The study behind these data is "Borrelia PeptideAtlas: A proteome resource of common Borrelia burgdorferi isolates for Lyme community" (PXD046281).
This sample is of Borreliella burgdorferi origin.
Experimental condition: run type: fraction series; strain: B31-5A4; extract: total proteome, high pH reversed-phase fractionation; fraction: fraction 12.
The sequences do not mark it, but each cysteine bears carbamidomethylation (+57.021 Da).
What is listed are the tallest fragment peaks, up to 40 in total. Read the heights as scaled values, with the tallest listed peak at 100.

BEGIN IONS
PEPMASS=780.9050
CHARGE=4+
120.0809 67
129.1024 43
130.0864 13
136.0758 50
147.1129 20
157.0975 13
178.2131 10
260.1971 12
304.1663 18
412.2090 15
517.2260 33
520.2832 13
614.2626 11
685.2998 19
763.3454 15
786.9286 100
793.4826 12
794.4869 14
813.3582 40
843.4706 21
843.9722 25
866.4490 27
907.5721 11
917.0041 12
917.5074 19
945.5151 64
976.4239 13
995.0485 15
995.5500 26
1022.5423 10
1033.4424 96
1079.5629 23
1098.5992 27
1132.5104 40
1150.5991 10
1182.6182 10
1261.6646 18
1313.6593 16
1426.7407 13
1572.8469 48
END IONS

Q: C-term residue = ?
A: Lysine [K].

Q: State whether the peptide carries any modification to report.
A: Yes (oxidation on M1).

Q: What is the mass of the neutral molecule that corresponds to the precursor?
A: 3119.591 Da, calculated as (m/z − 1.00728) × 4.

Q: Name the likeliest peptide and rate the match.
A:
#1 M[+15.9949]SEHLAQYGVVGFLPTLYPRPIDEMIK (prob. 0.99)

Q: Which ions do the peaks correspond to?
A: 120.0809 is immonium F | 129.1024 is y1-H2O | 130.0864 is y1-NH3 | 136.0758 is immonium Y | 147.1129 is y1 | 157.0975 is int GV | 260.1971 is y2 | 304.1663 is int VGF | 517.2260 is b9^2 | 520.2832 is y4 | 614.2626 is b5 | 685.2998 is b6 | 786.9286 is y13^2 | 813.3582 is b7 | 843.4706 is y14^2 | 843.9722 is y14^2 13C | 917.0041 is y15^2 | 917.5074 is y15^2 13C | 945.5151 is y16^2 | 976.4239 is b8 | 995.0485 is y17^2 | 995.5500 is y17^2 13C | 1033.4424 is b9 | 1098.5992 is y9 | 1132.5104 is b10 | 1261.6646 is y10 | 1572.8469 is y13

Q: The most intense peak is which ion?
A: m/z 786.9286 is due to y13^2, that is, the last 13 residues (PTLYPRPIDEMIK), charge 2+.

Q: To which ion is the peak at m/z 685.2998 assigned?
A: m/z 685.2998: b6, the first 6 residues (MSEHLA), charge 1+.